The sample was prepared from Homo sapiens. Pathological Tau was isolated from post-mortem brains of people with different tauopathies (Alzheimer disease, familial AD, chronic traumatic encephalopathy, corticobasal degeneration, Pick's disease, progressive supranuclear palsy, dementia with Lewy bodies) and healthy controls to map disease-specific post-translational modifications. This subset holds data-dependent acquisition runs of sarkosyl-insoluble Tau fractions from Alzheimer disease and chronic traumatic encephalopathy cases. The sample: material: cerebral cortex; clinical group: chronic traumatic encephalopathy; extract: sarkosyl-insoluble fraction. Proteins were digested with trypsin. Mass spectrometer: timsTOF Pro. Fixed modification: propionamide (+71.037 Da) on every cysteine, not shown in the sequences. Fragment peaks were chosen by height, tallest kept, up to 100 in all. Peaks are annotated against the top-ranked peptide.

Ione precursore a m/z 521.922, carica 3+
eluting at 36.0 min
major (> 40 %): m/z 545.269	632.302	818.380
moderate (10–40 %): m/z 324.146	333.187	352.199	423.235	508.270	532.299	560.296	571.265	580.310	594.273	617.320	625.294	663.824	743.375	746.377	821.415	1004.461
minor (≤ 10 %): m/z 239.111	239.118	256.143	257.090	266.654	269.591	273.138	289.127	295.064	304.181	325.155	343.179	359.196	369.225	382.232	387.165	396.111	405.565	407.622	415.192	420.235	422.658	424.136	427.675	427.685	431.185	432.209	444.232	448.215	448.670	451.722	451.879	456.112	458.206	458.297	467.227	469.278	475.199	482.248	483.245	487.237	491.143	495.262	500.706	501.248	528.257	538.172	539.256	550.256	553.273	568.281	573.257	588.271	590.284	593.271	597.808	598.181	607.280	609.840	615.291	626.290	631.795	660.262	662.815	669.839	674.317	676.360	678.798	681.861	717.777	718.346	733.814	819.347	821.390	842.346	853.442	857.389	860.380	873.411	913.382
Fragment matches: [(333.187, "y3 +GTR"), (448.215, "y4 +D"), (545.269, "y5 +P"), (273.138, "y5^2"), (632.302, "y6 +S"), (818.380, "y7 +W"), (1004.461, "y8 +W"), (571.265, "y9^2 +H"), (239.111, "b2 +TH"), (352.199, "b3 +I"), (423.235, "b4 +A"), (560.296, "b5 +H"), (746.377, "b6 +W"), (431.185, "y4-NH3"), (501.248, "b8-H2O^2"), (607.280, "b10-H2O^2"), (532.299, "a5"), (324.146, "internal HW"), (508.270, "internal IAHW")]
Match: THIAHWWSPDGTR
Posterior probability: 0.99
Chemical formula: C71H98N22O19 | Bond coverage: 9 of 12 | Stretches of unproven order: T1-H2, G11-R13